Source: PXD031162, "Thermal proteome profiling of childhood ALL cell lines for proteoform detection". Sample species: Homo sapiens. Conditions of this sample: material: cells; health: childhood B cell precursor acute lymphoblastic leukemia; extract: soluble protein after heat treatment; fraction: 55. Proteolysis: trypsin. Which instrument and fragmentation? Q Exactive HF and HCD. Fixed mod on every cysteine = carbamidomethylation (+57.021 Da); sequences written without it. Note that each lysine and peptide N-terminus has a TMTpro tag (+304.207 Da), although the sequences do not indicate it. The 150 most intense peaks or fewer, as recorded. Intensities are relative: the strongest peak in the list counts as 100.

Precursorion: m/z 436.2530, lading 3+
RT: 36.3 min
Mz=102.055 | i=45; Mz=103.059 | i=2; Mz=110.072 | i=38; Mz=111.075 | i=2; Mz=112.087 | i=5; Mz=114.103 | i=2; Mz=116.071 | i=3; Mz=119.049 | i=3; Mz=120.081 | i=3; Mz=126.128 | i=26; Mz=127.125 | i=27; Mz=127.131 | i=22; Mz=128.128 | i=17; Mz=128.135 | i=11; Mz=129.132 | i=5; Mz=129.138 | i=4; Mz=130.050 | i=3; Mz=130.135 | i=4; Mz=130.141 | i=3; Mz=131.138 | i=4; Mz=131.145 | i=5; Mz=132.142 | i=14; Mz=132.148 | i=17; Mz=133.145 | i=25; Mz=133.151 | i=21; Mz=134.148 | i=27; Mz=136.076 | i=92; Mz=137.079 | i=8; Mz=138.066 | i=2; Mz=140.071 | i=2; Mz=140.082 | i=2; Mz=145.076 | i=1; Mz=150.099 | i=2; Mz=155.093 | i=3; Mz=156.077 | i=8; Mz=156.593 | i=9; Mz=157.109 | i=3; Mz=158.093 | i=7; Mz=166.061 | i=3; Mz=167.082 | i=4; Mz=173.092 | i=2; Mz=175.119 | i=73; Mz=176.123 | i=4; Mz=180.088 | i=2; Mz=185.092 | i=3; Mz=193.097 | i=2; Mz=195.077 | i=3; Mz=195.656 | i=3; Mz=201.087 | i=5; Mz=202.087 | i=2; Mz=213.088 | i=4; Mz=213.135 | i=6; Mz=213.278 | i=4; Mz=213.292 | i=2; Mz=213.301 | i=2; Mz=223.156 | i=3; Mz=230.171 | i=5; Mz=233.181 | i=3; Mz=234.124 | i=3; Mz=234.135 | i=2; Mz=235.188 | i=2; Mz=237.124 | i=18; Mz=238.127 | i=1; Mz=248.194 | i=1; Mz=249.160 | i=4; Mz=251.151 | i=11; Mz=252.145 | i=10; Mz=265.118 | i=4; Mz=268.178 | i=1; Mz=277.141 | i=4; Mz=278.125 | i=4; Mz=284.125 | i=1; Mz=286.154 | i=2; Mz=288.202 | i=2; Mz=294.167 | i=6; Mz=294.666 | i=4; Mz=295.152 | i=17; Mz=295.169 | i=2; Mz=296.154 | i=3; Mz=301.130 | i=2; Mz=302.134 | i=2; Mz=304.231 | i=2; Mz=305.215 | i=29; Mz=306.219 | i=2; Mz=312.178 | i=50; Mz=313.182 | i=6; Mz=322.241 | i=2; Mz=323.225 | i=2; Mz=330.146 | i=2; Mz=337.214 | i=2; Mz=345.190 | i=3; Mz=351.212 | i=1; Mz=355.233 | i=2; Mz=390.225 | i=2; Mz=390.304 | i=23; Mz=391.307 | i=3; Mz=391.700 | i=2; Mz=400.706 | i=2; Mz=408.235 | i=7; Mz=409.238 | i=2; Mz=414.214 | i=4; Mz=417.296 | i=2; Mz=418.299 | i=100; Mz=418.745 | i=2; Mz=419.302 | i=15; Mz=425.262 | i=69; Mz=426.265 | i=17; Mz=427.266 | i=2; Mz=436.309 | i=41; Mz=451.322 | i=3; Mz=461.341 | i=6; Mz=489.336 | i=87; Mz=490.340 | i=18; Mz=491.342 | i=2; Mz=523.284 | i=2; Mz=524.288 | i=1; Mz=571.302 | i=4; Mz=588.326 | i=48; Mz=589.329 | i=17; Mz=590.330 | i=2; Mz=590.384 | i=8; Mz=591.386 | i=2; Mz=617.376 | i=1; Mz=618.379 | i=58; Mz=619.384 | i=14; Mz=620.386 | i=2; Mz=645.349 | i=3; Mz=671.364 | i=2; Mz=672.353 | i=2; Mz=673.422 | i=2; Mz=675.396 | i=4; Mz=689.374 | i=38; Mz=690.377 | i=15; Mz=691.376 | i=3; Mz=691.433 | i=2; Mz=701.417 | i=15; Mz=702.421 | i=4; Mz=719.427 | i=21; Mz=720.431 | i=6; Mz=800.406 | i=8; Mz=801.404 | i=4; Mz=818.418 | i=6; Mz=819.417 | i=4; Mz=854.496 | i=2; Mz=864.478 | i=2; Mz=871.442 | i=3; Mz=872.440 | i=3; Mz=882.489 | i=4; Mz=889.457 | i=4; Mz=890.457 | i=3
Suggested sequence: LAETYLHR (99%)
Modifications: only the fixed ones
Theoretical neutral mass: 1305.7366 Da
Precursor mass error: +0.5 ppm
Share of listed intensity explained: 87%
Backbone bonds with an ion: 7 of 7
Source protein: Probable ATP-dependent RNA helicase DDX6 (DDX6, P26196)
Position in protein: 414-421
Protein's organism: Homo sapiens
Stretches of unproven order: none
Ions assigned:
ion	m/z
imm. E	102.055
imm. E isotope	103.059
imm. H	110.072
imm. H isotope	111.075
imm. R-NH3	112.087
reporter ion	126.128
reporter ion	127.125
reporter ion	127.131
reporter ion	128.128
reporter ion	128.135
reporter ion	129.132
reporter ion	129.138
reporter ion	130.135
reporter ion	130.141
reporter ion	131.138
reporter ion	131.145
reporter ion	132.142
reporter ion	132.148
reporter ion	133.145
reporter ion	133.151
reporter ion	134.148
imm. Y	136.076
imm. Y isotope	137.079
y2²⁺	156.593
y1-H2O	157.109
y1-NH3	158.093
internal-AE-CO	173.092
y1	175.119
y1 isotope	176.123
internal-AE	201.087
y3²⁺	213.135
internal-LH-CO	223.156
internal-TY-CO	237.124
internal-TY-CO isotope	238.127
internal-LH	251.151
internal-TY	265.118
internal-AET-H2O	284.125
y4-NH3²⁺	286.154
y2-H2O	294.167
y2-NH3	295.152
y2-H2O isotope	295.169
y2-NH3 isotope	296.154
internal-AET	302.134
intact tag	305.215
intact tag isotope	306.219
y2	312.178
y2 isotope	313.182
y5²⁺	345.190
a1	390.304
a1 isotope	391.307
y6-H2O²⁺	400.706
y3-NH3	408.235
y3-NH3 isotope	409.238
internal-YLH	414.214
b1	418.299
b1 isotope	419.302
y3	425.262
y3 isotope	426.265
y3 2nd isotope	427.266
a2	461.341
b2	489.336
b2 isotope	490.340
b2 2nd isotope	491.342
y4-NH3	571.302
y4	588.326
y4 isotope	589.329
y4 2nd isotope	590.330
a3	590.384
a3 isotope	591.386
b3	618.379
b3 isotope	619.384
b3 2nd isotope	620.386
y5-H2O	671.364
y5-NH3	672.353
y5	689.374
y5 isotope	690.377
y5 2nd isotope	691.376
a4	691.433
b4-H2O	701.417
b4-H2O isotope	702.421
b4	719.427
b4 isotope	720.431
y6-H2O	800.406
y6-H2O isotope	801.404
y6	818.418
y6 isotope	819.417
a5	854.496
b5-H2O	864.478
y7-H2O	871.442
y7-H2O isotope	872.440
b5	882.489
y7	889.457
y7 isotope	890.457